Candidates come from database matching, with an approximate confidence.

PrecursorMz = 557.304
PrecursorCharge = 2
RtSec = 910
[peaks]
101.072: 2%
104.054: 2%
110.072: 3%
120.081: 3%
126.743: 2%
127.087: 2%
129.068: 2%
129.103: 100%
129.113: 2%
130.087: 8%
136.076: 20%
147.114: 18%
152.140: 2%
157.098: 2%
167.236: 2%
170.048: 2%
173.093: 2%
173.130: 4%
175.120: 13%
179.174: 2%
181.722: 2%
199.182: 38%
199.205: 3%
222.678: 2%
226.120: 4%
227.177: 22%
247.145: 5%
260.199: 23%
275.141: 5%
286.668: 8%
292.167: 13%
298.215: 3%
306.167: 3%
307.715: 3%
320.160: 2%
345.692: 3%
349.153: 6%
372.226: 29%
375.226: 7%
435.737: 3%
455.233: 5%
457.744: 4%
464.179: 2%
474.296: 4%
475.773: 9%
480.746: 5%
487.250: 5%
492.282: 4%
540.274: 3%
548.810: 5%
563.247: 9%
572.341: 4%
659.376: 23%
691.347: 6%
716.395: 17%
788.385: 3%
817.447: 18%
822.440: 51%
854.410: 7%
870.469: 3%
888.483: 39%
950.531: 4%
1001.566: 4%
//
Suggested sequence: YKYGQVDIK [0.85]; or YKYGQVDLK [0.15]
I/L variants: identical fragment masses.
Theoretical neutral mass: 1112.5866 Da | Share of listed intensity explained: 50% | Bonds covered: 7 of 8 | Order not shown by the fragments: G4-Q5
Ion assignments for the leading candidate: 101.07 = Imm-Q; 129.10 = y1-H2O; 130.09 = y1-NH3; 136.08 = Imm-Y; 147.11 = y1; 260.20 = y2; 275.14 = b2-NH3; 292.17 = b2; 349.15 = int YGQ; 375.23 = y3; 455.23 = b3; 474.30 = y4; 475.77 = y8(2+); 659.38 = y6; 822.44 = y7; 854.41 = b7; 950.53 = y8
Further peaks fit a co-eluting peptide: LLATGSSLPQK (2+, m/z 557.83): 227.18 = b2; 298.22 = b3; 372.23 = y3; 572.34 = y5; 716.40 = y7; 817.45 = y8; 888.48 = y9; 1001.57 = y10

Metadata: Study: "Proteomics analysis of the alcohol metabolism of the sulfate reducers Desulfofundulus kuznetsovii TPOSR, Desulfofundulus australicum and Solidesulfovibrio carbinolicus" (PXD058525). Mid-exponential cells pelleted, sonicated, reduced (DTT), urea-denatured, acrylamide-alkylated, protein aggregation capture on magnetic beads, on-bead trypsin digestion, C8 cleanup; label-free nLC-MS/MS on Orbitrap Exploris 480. Experimental condition: material: cells; genotype: wild type; treatment: electron donor: ethanol; dose: 20 mM; medium: sulfate basal medium with cobalt and vitamin B12; time: mid-exponential phase. The protease used was trypsin. The mass spectrometer used was Orbitrap Exploris 480, with HCD as the fragmentation method.